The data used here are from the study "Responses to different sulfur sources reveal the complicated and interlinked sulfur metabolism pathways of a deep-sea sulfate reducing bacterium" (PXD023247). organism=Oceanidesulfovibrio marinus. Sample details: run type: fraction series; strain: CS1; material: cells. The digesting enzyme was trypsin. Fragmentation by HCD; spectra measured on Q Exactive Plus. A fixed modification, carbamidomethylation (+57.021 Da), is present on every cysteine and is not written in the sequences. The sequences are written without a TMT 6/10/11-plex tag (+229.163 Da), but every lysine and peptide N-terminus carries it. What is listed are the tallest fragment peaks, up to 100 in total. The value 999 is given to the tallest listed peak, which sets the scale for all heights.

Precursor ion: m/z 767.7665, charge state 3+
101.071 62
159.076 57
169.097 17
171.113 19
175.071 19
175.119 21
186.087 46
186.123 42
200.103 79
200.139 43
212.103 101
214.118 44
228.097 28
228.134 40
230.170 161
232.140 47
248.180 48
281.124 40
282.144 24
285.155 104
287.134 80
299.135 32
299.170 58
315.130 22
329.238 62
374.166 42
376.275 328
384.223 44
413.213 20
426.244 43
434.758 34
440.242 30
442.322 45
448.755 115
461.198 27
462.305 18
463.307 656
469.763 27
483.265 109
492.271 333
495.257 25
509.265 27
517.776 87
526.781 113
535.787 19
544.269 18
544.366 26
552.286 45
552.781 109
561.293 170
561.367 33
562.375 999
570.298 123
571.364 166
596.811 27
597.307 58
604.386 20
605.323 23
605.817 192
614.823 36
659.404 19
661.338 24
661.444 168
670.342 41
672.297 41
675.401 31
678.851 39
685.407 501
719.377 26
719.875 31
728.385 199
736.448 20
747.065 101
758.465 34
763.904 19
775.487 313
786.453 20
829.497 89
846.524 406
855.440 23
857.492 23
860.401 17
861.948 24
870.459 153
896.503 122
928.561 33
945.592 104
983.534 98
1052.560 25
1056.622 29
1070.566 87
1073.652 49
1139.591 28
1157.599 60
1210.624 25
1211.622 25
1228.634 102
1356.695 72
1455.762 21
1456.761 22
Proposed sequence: VLENPNSSSAQVANVVSK
P(correct): 0.99
Modified residues: only the fixed ones
Molecular formula: C93[13C]8H171N25[15N]2O33
Calculated mass: 2300.2742 Da
Explained intensity: 67%
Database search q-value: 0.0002
Precursor neutral mass: 2300.278 Da
Order taken from the database: P5-N6
Fragment assignments:
101.071: immonium Q
159.076: internal-SA
171.113: internal-VA
175.071: internal-SS
186.087: internal-AN
186.123: internal-NV-CO
200.103: internal-AQ
200.139: internal-QV-CO
212.103: internal-NP
214.118: internal-NV
228.134: internal-QV
230.170: tag ion
281.124: internal-PNS-H2O
285.155: internal-VAN
287.134: internal-SAQ
299.135: internal-PNS
299.170: internal-AQV
329.238: b1
374.166: internal-SSAQ
376.275: y1
384.223: internal-VANV
413.213: internal-QVAN
442.322: b2
463.307: y2
544.366: y3-H2O
562.375: y3
571.364: b3
661.444: y4
685.407: b4
758.465: y5-NH3
775.487: y5
829.497: y6-NH3
846.524: y6
896.503: b6
928.561: y7-NH3
945.592: y7
983.534: b7
1052.560: b8-H2O
1056.622: y8-NH3
1070.566: b8
1073.652: y8
1139.591: b9-H2O
1157.599: b9
1210.624: b10-H2O
1211.622: b10-H2O M+1
1228.634: b10
1356.695: b11
1455.762: b12
1456.761: b12 M+1